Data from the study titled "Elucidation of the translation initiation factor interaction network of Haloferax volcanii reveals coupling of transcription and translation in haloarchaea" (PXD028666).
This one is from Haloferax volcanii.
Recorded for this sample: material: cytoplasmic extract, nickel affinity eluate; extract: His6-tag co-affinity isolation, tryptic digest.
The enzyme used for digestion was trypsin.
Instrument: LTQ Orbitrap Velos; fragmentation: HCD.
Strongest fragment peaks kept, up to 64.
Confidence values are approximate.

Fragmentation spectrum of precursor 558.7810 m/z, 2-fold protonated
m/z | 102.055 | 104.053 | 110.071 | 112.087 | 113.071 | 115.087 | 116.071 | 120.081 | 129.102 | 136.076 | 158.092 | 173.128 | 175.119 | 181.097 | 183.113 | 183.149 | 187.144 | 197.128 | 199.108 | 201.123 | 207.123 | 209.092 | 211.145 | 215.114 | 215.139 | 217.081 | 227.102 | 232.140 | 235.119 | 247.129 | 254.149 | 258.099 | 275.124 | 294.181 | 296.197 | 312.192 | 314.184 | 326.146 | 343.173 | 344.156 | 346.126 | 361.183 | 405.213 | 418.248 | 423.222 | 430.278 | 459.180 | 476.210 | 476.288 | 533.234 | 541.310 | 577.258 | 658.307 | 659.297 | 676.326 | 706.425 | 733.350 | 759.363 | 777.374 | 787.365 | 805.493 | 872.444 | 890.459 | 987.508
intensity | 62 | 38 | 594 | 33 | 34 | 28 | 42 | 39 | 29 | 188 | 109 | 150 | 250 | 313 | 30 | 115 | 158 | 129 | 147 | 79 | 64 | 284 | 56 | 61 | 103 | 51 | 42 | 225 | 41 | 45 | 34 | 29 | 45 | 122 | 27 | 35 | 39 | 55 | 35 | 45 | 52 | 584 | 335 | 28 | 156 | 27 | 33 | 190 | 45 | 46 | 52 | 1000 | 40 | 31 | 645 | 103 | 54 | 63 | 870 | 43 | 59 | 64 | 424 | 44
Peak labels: y1 +R (175.119), y2 +G (232.140), y3 +E (361.183), y4 +D (476.210), y5 +T (577.258), y6 +V (676.326), y7 +T (777.374), y8 +L (890.459), y9 +P (987.508), b2 +EP (227.102), y1-NH3 (158.092), y2-NH3 (215.114), y3-H2O (343.173), y3-NH3 (344.156), y4-NH3 (459.180), y6-NH3 (659.297), y7-H2O (759.363), y8-H2O (872.444), b2-H2O (209.092), b4-H2O (423.222), a1 (102.055), a2 (199.108), a3 (312.192), internal TV-CO (173.128), internal TV-H2O (183.113), internal PL-CO (183.149), internal LT-CO (187.144), internal LT-H2O (197.128), internal TV (201.123), internal PL (211.145), internal LT (215.139), internal TD (217.081), internal TDE (346.126), immonium R-NH3 (112.087)
ID: EPLTVTDEGR, 0.99
Modified residues: none; Mass error: +1.4 ppm; Backbone bonds with an ion: 9 of 9; Observed mass: 1115.547 Da; Order not shown by the fragments: none